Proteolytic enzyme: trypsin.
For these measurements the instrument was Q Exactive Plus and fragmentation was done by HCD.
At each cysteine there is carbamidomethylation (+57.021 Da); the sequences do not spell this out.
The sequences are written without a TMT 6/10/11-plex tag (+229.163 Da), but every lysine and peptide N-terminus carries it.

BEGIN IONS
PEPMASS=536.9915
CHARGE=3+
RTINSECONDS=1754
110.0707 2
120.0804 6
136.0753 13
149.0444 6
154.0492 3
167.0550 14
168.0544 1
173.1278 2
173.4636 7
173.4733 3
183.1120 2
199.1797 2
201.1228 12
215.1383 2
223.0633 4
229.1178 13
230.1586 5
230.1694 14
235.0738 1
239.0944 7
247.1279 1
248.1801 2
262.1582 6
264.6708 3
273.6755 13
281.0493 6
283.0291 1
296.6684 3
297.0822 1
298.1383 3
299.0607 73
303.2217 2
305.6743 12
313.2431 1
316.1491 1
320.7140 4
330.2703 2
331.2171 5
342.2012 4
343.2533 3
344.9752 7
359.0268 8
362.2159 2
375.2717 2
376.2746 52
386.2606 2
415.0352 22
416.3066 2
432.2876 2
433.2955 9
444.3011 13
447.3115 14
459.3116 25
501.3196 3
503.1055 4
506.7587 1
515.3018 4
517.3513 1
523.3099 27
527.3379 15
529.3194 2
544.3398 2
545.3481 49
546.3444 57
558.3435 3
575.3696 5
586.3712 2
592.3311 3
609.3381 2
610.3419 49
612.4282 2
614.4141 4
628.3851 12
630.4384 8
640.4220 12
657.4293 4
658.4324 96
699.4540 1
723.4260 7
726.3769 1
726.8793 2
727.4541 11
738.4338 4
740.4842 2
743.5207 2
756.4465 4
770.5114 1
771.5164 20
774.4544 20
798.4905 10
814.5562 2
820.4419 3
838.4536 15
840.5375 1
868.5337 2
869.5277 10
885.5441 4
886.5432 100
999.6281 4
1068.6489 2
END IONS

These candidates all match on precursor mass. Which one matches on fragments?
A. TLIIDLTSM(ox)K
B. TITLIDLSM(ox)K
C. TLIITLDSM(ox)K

Final answer: B, TITLIDLSM(ox)K.

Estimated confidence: 99%
Interpreted peaks: 886.5432 is b6, 658.4324 is b4, 546.3444 is y3-CH4SO, 376.2746 is y1, 545.3481 is b3, 610.3419 is y3, 523.3099 is y2, 459.3116 is y2-CH4SO, 771.5164 is b5, 774.4544 is y5-CH4SO, 838.4536 is y5, 527.3379 is b3-H2O, 230.1694 is whole tag, 229.1178 is int ID, 273.6755 is y3-CH4SO++, 444.3011 is b2, 305.6743 is y3++, 640.4220 is b4-H2O, 201.1228 is int LS, 630.4384 is a4, 723.4260 is y4, 262.1582 is y2++, 331.2171 is b1, 230.1586 is y2-CH4SO++, 999.6281 is b7, 342.2012 is int LID, 820.4419 is y5-H2O, 592.3311 is y3-H2O, 296.6684 is y3-H2O++, 298.1383 is int DLS-H2O, 362.2159 is y4++, 1068.6489 is b8-H2O, 173.1278 is int LS-CO, 215.1383 is int IT, 743.5207 is a5, 303.2217 is a1, 416.3066 is a2, 868.5337 is b6-H2O, 183.1120 is int LS-H2O, 235.0738 is int SM(ox), 517.3513 is a3, 316.1491 is int DLS